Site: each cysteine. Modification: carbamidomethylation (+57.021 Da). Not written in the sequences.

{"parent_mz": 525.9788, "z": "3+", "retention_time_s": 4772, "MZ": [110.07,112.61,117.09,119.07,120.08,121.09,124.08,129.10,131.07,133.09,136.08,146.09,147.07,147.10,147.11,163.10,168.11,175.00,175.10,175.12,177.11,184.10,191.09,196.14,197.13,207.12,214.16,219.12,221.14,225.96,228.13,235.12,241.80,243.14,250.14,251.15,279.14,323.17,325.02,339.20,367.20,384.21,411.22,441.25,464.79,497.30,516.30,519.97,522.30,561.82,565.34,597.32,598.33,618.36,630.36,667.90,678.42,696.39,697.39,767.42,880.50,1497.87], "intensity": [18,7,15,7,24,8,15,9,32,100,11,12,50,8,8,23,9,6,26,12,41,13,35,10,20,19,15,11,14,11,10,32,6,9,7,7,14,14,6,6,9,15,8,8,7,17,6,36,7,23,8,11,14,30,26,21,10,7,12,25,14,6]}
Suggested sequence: QLVLEILHNIIDR 99%
Mods: none | Error: +0.1 ppm | Explained intensity: 28%
Fragment assignments:
175.12 y1
630.36 y5
767.42 y6
384.21 y6 2+
880.50 y7
497.30 y8 2+
561.82 y9 2+
618.36 y10 2+
667.90 y11 2+
565.34 b5-H2O
678.42 b6-H2O
464.79 b8-H2O 2+
522.30 b9-NH3 2+
214.16 a2
519.97 precursor-H2O 3+
110.07 H immonium

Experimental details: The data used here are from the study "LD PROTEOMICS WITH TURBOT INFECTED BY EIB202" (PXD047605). Source organism: Scophthalmus maximus. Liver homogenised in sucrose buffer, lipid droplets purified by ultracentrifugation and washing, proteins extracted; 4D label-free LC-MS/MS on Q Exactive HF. Sample conditions: material: liver lipid droplets; time: 48 hours post-injection; treatment: PBS injection (control). Digestion was done with trypsin. The instrument in this experiment was Q Exactive HF; ions were fragmented by HCD.